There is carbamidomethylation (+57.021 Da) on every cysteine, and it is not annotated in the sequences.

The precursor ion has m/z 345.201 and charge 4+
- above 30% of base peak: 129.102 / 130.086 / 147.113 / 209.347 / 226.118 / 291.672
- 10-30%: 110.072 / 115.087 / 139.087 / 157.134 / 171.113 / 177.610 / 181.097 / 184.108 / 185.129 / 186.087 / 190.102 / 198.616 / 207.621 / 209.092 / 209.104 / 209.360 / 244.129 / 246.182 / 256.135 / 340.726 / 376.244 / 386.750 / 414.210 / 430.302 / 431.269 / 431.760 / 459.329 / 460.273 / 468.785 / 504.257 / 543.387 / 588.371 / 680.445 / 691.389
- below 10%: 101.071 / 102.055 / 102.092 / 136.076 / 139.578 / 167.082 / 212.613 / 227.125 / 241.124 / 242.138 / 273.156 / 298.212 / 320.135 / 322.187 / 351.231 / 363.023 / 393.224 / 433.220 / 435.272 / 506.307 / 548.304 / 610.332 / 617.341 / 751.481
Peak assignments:
147.113: y1
246.182: y2
430.302: y4
543.387: y5
680.445: y6
340.726: y6^2
751.481: y7
376.244: y7^2
468.785: y9^2
244.129: b2
129.102: y1-H2O
130.086: y1-NH3
431.760: y8-NH3^2
460.273: y9-NH3^2
226.118: b2-H2O
212.613: b4-H2O^2
241.124: b5-H2O^2
298.212: LAL internal
322.187: AHL internal
393.224: AHLA internal
435.272: HLAL internal
101.071: immonium Q
110.072: immonium H
Possible sequences:
* DKPTGQAHLALVK | 99%
Mods: none | Molecular formula: C61H104N18O18 | Theoretical neutral mass: 1376.7776 Da | Cleavages seen: 8 of 12 | Observed mass: 1376.775 Da | Order not shown by the fragments: D1-K2, P3-T4, G5-Q6, A10-L11

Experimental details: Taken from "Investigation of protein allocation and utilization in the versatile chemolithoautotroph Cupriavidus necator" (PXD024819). The sample was prepared from Cupriavidus necator H16. Sample details: strain: H16 (DSM 428); genome: GCA_000009285.2; material: whole cells; setting: chemostat steady state; medium: minimal medium, ammonium limitation (fructose carbon source); dilution rate: 0.20 per hour. Enzymatic digestion was performed using trypsin. Spectra were recorded on Q Exactive HF using HCD fragmentation.